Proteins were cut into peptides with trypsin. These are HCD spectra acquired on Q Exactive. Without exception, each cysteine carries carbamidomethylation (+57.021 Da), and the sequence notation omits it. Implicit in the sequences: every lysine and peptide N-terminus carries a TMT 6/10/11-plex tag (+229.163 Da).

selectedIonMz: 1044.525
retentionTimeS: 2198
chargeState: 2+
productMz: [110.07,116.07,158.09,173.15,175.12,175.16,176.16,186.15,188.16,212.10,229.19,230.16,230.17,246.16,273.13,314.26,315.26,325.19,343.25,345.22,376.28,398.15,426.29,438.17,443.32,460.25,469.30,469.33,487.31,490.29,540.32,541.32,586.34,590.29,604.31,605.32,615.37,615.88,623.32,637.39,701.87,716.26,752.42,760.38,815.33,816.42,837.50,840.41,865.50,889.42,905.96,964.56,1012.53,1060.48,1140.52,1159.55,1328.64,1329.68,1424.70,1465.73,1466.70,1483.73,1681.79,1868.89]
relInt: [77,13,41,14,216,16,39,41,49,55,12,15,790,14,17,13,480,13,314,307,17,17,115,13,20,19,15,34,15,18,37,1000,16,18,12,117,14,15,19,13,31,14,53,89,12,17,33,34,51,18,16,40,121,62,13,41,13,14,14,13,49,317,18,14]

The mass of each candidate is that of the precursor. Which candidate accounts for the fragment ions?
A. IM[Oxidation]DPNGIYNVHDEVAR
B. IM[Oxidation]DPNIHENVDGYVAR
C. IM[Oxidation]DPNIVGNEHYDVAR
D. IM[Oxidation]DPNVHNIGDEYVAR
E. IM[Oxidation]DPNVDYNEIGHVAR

Choice C, IM[Oxidation]DPNIVGNEHYDVAR. Matched ions (b and y): 8 for A, 9 for B, 15 for C, 8 for D and 8 for E.

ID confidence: 99%
Fragment matches: 175.12 -> y1 | 246.16 -> y2 | 345.22 -> y3 | 460.25 -> y4 | 623.32 -> y5 | 760.38 -> y6 | 889.42 -> y7 | 1060.48 -> y9 | 1159.55 -> y10 | 1483.73 -> y13 | 343.25 -> b1 | 490.29 -> b2 | 605.32 -> b3 | 816.42 -> b5 | 1465.73 -> b11 | 158.09 -> y1-17 | 1466.70 -> y13-17 | 1681.79 -> y15-64 | 426.29 -> b2-64 | 541.32 -> b3-64 | 752.42 -> b5-64 | 865.50 -> b6-64 | 964.56 -> b7-64 | 315.26 -> a1 | 1012.53 -> parent-64(2+) | 212.10 -> internal PN | 325.19 -> internal PNI | 438.17 -> internal GNEH | 110.07 -> Imm-H | 230.17 -> whole tag